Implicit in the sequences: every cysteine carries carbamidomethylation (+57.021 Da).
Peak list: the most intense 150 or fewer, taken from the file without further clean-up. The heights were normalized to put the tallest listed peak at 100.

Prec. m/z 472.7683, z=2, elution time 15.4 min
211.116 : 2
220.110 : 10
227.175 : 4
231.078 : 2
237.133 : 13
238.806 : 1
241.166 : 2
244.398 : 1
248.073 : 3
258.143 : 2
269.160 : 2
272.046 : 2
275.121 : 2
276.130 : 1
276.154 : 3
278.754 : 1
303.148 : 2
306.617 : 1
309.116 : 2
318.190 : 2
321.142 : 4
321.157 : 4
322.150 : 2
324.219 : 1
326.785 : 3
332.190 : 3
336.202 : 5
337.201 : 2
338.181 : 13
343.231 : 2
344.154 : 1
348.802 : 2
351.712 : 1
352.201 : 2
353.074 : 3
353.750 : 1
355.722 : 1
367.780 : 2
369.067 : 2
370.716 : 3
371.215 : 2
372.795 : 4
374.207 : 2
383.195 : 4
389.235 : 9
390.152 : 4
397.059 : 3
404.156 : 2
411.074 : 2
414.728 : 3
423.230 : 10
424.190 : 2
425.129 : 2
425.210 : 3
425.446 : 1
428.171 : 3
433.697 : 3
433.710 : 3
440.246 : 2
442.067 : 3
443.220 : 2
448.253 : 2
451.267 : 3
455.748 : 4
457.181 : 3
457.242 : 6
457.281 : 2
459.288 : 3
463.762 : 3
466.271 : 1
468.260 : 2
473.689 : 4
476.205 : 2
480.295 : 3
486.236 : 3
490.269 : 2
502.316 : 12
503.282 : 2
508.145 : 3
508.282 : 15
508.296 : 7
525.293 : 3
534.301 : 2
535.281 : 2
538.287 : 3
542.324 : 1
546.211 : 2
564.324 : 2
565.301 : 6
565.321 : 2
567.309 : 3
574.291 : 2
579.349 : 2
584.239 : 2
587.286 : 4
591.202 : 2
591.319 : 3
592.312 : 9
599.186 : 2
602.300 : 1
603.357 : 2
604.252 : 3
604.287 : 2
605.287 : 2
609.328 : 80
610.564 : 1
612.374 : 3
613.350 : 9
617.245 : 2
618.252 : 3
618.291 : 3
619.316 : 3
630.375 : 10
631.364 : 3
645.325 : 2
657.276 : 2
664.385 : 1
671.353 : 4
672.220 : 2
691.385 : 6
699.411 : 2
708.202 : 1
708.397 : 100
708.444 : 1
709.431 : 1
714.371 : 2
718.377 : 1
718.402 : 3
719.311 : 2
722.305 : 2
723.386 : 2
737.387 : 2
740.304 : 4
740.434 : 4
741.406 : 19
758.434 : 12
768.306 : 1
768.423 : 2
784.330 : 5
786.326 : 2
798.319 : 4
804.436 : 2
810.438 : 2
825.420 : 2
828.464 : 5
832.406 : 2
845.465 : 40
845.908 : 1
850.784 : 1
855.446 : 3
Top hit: VHVTGIYR 99%
Precursor error: -2.0 ppm
Matched intensity: 45%
Backbone bonds with an ion: 6 of 7
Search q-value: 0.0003
Organism: Bos taurus
Fragment assignments:
237.133	b2
258.143	int(VTG)
318.190	b3-H2O
321.157	y2-NH3
336.202	b3
338.181	y2
414.728	y7-NH3^2
423.230	y7^2
451.267	y3
463.762	precursor-H2O^2
508.282	y4
591.319	y5-H2O
592.312	y5-NH3
609.328	y5
691.385	y6-NH3
708.397	y6
845.465	y7

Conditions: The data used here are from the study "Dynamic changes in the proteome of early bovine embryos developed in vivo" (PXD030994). This sample is of Bos taurus origin. Sample details: strain: Holstein (donor dams); material: pooled embryos; setting: developed in vivo; time: blastocyst. The proteins had been digested by trypsin. Tandem mass spectra were obtained on timsTOF Pro.